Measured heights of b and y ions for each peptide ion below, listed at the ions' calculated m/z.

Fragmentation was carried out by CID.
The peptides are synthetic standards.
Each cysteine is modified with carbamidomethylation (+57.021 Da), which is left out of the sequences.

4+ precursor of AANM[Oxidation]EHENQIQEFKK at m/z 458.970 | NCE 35
143.081 2 b2
147.113 1 y1
211.642 1 y3 2+
227.131 1 y5 3+
257.124 1 b3
275.208 1 y2
276.163 1 y4 2+
335.634 1 b6 2+
340.192 1 y5 2+
345.526 1 y8 3+
388.540 1 y9 3+
396.734 1 y6 2+
400.156 1 b7 2+
404.160 1 b4
422.276 1 y3
434.226 1 y10 3+
477.241 1 y11 3+
517.785 1 y8 2+
521.206 3 b9 2+
526.252 4 y12 3+
533.202 1 b5
551.319 3 y4
564.267 100 y13 3+
577.748 1 b10 2+
582.306 4 y9 2+
587.946 32 y14 3+
641.778 1 b11 2+
650.836 1 y10 2+
670.261 1 b6
679.377 4 y5
706.299 1 b12 2+
715.357 1 y11 2+
779.833 1 b13 2+
788.875 1 y12 2+
792.461 1 y6
881.415 1 y14 2+
913.347 1 b8
1041.405 1 b9
1154.490 1 b10

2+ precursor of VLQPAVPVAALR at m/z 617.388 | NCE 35
175.119 1 y1
213.160 6 b2
288.203 1 y2
313.703 1 y6 2+
341.218 28 b3
359.240 1 y3
363.237 1 y7 2+
398.756 1 y8 2+
430.277 1 y4
438.271 1 b4
447.282 4 y9 2+
509.308 3 b5
511.311 28 y10 2+
529.346 1 y5
567.853 1 y11 2+
608.377 19 b6
626.398 27 y6
705.429 1 b7
725.467 3 y7
796.504 2 y8
804.498 1 b8
875.535 1 b9
893.557 100 y9
946.572 1 b10
1021.615 1 y10
1059.656 1 b11
1134.699 1 y11

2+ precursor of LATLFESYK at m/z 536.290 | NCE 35
185.128 19 b2
286.176 12 b3
310.176 3 y2
337.163 1 y5 2+
393.705 1 y6 2+
397.208 9 y3
399.260 8 b4
444.229 20 y7 2+
479.748 1 y8 2+
546.329 2 b5
673.319 67 y5
675.371 5 b6
762.403 2 b7
786.403 23 y6
887.451 100 y7
925.467 2 b8
958.488 7 y8

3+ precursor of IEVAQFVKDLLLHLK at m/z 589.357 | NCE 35
199.132 1 y3 2+
243.134 7 b2
260.197 1 y2
312.216 1 y5 2+
342.202 1 b3
368.758 1 y6 2+
397.256 1 y3
413.239 1 b4
426.271 1 y7 2+
458.269 1 b8 2+
490.319 1 y8 2+
510.340 4 y4
515.782 2 b9 2+
539.853 1 y9 2+
541.298 1 b5
572.324 2 b10 2+
613.387 1 y10 2+
623.424 3 y5
628.866 1 b11 2+
677.416 3 y11 2+
685.408 1 b12 2+
688.366 1 b6
712.935 17 y12 2+
736.508 1 y6
753.938 4 b13 2+
762.469 100 y13 2+
787.435 1 b7
810.480 2 b14 2+
826.990 22 y14 2+
851.535 1 y7
915.530 1 b8
979.630 1 y8
1030.557 1 b9
1078.698 1 y9
1143.641 1 b10
1225.767 1 y10
1256.725 1 b11
1369.809 1 b12
1424.862 1 y12

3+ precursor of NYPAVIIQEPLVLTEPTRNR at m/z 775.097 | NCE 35
278.114 3 b2
322.185 1 y5 2+
375.166 1 b3
437.230 1 y7 2+
445.263 1 y3
446.203 1 b4
493.773 1 y8 2+
543.307 1 y9 2+
545.272 4 b5
546.311 2 y4
643.363 1 y5
648.375 3 y11 2+
658.356 4 b6
712.896 7 y12 2+
771.440 1 b7
833.468 23 y14 2+
873.454 1 y7
890.010 28 y15 2+
899.499 1 b8
975.063 4 y17 2+
986.538 1 y8
1018.065 1 b18 2+
1023.589 100 y18 2+
1028.541 1 b9
1075.086 1 b19 2+
1085.606 1 y9
1198.690 1 y10
1295.743 1 y11
1450.830 1 b13
1551.878 1 b14

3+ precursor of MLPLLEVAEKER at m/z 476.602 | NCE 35
175.119 1 y1
245.132 8 b2
281.153 1 y4 2+
304.162 1 y2
316.672 1 y5 2+
342.185 1 b3
366.206 1 y6 2+
430.727 1 y7 2+
432.257 1 y3
455.269 1 b4
487.269 1 y8 2+
543.811 1 y9 2+
561.299 1 y4
562.823 1 b10 2+
568.353 1 b5
592.338 100 y10 2+
627.344 1 b11 2+
632.336 1 y5
648.880 4 y11 2+
697.395 1 b6
731.405 1 y6
796.464 1 b7
860.447 1 y7
867.501 1 b8
973.531 1 y8
996.543 1 b9
1124.638 1 b10

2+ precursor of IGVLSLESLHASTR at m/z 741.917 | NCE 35
270.181 10 b3
276.167 3 y2
363.199 16 y3
383.265 4 b4
386.209 1 y7 2+
434.236 40 y4
450.730 2 y8 2+
470.297 7 b5
507.272 5 y9 2+
525.303 1 b10 2+
550.788 23 y10 2+
560.822 1 b11 2+
571.295 84 y5
583.381 5 b6
604.338 1 b12 2+
607.330 57 y11 2+
654.862 1 b13 2+
656.865 21 y12 2+
684.379 32 y6
685.375 31 y13 2+
712.424 8 b7
771.411 76 y7
799.456 5 b8
900.453 100 y8
912.540 6 b9
1013.537 54 y9
1049.599 35 b10
1100.569 87 y10
1120.636 22 b11
1207.668 5 b12
1213.654 17 y11
1308.716 3 b13
1312.722 1 y12
1369.743 1 y13

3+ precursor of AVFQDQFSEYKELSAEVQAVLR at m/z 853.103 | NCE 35
288.203 14 y2
318.181 3 b3
343.221 4 y6 2+
387.271 11 y3
443.261 5 y8 2+
446.240 5 b4
458.309 26 y4
543.319 7 y10 2+
561.267 10 b5
586.367 56 y5
671.888 22 y12 2+
672.317 13 b11 2+
685.436 59 y6
689.325 19 b6
736.838 64 b12 2+
753.420 34 y13 2+
793.380 70 b13 2+
814.478 69 y7
817.941 50 y14 2+
836.394 58 b7
836.896 58 b14 2+
861.457 13 y15 2+
872.415 27 b15 2+
885.515 49 y8
923.426 13 b8
934.991 16 y16 2+
936.936 43 b16 2+
972.547 100 y9
986.470 53 b17 2+
999.021 33 y17 2+
1050.500 29 b18 2+
1052.468 20 b9
1056.534 44 y18 2+
1085.631 48 y10
1086.018 48 b19 2+
1120.563 36 y19 2+
1135.552 63 b20 2+
1192.094 32 b21 2+
1194.098 48 y20 2+
1214.674 20 y11
1215.532 19 b10
1243.632 2 y21 2+
1342.769 3 y12
1343.627 4 b11
1472.669 6 b12
1505.832 1 y13
1585.753 4 b13
1634.875 1 y14
1672.785 3 b14
1743.822 1 b15